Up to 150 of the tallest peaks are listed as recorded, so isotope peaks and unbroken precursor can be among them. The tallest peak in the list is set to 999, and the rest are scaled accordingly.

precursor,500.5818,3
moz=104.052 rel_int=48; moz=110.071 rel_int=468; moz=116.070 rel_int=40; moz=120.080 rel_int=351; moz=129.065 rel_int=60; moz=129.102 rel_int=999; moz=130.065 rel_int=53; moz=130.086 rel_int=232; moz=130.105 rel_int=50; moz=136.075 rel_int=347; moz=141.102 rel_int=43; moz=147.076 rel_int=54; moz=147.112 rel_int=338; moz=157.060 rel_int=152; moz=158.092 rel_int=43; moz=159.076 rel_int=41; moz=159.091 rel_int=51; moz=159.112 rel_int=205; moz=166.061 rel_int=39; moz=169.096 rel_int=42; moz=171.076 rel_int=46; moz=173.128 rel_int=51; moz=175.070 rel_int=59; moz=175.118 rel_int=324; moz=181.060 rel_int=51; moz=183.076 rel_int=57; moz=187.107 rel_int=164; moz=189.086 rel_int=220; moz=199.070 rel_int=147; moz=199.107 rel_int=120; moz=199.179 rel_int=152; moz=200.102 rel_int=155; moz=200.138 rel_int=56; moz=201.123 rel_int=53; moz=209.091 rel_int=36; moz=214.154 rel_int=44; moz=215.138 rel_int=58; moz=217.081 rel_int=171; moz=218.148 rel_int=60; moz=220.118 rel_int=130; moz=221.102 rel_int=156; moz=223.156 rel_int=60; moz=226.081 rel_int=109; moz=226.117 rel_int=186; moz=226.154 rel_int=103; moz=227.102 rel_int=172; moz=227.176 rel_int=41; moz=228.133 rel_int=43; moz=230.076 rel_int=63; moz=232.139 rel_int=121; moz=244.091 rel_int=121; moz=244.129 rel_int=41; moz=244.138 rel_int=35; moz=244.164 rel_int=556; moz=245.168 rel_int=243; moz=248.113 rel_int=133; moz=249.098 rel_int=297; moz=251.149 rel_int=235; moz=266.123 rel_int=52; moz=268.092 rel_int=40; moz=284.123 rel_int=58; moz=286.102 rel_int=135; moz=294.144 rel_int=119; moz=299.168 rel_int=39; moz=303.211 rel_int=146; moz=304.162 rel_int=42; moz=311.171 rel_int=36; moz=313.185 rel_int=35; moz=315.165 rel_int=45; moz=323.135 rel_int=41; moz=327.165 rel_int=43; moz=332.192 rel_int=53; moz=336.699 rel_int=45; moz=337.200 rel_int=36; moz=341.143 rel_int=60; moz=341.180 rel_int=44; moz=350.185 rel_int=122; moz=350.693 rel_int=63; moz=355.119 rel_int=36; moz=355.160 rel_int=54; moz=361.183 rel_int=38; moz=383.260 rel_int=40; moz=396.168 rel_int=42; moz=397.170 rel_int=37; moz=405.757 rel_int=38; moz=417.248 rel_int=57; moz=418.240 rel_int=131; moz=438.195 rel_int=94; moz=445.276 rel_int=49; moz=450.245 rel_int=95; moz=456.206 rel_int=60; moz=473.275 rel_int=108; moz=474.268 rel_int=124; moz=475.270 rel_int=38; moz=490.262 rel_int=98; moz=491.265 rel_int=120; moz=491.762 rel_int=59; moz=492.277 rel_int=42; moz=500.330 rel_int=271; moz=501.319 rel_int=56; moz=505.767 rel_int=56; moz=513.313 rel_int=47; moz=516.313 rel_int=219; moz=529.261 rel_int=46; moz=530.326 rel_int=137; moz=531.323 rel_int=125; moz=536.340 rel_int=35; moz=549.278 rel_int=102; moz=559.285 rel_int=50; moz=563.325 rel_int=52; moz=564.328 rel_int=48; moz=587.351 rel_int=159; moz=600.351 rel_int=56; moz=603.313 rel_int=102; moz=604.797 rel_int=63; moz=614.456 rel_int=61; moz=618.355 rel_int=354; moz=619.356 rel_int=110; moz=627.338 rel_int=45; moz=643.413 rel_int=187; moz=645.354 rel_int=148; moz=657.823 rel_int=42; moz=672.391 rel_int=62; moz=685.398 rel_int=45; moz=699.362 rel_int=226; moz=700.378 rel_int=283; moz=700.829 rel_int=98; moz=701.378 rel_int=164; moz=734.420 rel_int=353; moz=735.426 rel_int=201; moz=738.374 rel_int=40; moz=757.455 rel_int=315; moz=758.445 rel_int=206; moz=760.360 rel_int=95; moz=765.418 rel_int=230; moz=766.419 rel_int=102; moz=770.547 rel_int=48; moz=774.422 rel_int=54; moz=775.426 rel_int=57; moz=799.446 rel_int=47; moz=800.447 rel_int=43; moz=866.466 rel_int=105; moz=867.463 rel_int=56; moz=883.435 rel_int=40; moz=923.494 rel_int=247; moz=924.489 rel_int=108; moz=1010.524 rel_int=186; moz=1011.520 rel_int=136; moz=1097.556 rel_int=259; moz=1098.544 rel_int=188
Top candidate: VSSESSGTFSLDRK
Estimated confidence: near certain, 99%
Formula: C62H102N18O25
Monoisotopic mass: 1498.7264 Da
Error: -1.9 ppm
Share of listed intensity explained: 29%
Bonds covered: 12 of 13
Observed mass: 1498.724 Da
Marked peaks: immonium F 120.080, y1-H2O 129.102, y1-NH3 130.086, y1-H2O 13C 130.105, y1 147.112, a2 159.112, b2-H2O 169.096, b2 187.107, y2 303.211, y3 418.240, y9 2+ 505.767, y4-H2O 513.313, y4 531.323, y10 2+ 549.278, y5-H2O 600.351, y11-H2O 2+ 604.797, y5 618.355, y5 13C 619.356, y13 2+ 700.829, y6 765.418, y6 13C 766.419, y7 866.466, y7 13C 867.463, y8 923.494, y8 13C 924.489, y9 1010.524, y9 13C 1011.520, y10 1097.556
Probably mixed in: AQLHLHVPEGATPK, 3+, precursor 499.95. Ions: b2 200.102, y2 244.164, b3 313.185, b4 450.245, b5 563.325, y7 699.362

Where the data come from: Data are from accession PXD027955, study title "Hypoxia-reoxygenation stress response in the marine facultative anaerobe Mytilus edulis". The sample was prepared from Mytilus edulis. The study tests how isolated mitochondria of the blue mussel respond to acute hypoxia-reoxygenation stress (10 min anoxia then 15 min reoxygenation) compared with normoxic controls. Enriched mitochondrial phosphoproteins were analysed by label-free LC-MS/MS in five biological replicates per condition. Recorded for this sample: material: digestive gland mitochondria; extract: phosphoprotein enrichment; treatment: normoxic control. enzyme=trypsin. MS used: Q Exactive.